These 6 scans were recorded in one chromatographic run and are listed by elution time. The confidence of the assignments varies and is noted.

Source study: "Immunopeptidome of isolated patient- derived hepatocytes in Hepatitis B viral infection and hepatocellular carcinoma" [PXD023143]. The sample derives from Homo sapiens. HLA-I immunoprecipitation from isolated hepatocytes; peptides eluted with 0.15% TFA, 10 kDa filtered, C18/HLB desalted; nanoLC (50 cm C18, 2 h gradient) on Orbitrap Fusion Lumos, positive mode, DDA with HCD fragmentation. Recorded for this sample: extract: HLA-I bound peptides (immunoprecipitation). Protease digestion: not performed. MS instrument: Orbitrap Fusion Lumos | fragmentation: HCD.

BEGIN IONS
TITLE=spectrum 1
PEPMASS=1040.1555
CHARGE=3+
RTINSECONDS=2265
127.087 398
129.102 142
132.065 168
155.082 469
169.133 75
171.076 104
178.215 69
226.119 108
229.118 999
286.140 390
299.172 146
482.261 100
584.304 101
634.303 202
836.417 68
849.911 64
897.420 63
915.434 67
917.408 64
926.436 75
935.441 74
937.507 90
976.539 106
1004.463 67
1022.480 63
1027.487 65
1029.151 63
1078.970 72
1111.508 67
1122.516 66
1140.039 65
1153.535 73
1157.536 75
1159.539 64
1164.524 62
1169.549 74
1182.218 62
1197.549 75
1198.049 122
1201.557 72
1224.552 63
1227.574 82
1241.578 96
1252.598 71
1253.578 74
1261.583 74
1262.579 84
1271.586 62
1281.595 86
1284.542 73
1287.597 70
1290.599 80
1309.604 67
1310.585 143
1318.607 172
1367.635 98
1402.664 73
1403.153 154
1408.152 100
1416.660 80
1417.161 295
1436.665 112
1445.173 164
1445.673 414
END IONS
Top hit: no peptide assigned

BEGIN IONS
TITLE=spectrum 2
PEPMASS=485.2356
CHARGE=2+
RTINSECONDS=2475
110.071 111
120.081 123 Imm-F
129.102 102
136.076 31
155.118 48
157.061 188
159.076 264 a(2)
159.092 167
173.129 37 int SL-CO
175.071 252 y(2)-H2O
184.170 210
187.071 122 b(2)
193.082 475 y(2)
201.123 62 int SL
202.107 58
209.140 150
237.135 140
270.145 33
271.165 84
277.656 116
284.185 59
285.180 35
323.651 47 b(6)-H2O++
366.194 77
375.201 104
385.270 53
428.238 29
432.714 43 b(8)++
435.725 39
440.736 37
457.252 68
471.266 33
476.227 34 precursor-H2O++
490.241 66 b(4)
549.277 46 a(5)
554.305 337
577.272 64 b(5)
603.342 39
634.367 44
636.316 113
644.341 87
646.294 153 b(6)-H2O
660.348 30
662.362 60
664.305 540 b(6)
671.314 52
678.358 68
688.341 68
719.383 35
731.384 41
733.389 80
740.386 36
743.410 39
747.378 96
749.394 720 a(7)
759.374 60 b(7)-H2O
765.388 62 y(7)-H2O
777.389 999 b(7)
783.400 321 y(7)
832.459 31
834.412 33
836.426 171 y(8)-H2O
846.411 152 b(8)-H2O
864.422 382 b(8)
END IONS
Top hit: DAFRSSLSS 0.95
Modifications: none; Intensity explained: 61%; Bond coverage: 6 of 8

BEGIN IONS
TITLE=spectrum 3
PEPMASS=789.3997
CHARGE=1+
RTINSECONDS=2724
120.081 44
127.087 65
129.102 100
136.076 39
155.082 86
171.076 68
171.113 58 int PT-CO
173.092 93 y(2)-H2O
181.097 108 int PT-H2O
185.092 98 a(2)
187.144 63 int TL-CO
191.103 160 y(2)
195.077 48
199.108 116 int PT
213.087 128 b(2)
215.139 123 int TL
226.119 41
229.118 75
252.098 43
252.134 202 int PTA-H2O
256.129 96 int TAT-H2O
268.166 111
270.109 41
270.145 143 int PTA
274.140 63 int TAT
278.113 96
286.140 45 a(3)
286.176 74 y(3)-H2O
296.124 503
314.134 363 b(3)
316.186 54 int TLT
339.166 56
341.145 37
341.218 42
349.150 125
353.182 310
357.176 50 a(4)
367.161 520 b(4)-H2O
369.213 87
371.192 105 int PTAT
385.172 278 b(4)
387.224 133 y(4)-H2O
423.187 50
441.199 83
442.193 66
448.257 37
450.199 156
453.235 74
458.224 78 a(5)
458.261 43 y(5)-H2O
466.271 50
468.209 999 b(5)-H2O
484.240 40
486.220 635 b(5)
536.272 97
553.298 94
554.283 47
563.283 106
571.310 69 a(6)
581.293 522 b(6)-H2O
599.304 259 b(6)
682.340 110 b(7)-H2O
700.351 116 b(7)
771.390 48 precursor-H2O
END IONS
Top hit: DPTATLTA 0.95
Modifications: none; Intensity explained: 67%; Bond coverage: 6 of 7

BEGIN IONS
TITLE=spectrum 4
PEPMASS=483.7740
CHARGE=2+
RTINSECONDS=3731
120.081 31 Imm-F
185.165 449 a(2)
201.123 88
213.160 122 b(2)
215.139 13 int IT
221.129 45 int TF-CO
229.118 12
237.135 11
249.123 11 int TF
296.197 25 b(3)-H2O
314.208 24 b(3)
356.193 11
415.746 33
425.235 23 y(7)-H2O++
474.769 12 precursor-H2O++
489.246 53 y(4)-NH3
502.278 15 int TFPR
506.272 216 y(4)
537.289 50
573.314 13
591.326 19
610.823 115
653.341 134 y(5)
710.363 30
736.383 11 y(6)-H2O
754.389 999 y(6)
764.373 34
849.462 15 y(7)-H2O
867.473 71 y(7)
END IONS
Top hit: VITFPRAY 0.95
Modifications: none; Intensity explained: 84%; Bond coverage: 4 of 7

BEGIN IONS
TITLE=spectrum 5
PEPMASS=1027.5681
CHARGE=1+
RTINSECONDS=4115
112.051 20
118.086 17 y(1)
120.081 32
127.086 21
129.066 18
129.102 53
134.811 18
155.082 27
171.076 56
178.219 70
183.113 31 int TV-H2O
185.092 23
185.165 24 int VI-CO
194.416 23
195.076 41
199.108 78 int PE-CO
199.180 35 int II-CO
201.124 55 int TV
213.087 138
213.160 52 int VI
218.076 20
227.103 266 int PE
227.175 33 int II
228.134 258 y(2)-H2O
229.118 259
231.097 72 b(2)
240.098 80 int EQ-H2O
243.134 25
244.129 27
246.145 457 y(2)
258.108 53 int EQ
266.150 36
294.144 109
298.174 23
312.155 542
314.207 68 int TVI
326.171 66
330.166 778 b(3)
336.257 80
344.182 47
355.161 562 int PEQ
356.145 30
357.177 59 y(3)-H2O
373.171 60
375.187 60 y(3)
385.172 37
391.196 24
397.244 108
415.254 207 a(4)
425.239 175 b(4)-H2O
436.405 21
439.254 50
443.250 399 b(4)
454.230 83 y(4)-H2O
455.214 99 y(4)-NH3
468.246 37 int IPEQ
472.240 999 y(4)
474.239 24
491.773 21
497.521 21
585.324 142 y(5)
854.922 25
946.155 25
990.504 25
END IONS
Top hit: ETVIIPEQV 0.99
Modifications: none; Intensity explained: 70%; Bond coverage: 7 of 8

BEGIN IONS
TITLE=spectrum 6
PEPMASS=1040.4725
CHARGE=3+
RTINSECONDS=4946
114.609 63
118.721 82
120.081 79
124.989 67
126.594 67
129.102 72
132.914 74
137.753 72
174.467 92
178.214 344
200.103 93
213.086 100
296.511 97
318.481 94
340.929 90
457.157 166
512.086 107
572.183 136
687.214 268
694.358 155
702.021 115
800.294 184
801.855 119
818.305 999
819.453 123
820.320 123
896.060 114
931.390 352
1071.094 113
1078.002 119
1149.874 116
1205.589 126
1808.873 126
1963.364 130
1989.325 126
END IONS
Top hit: no peptide assigned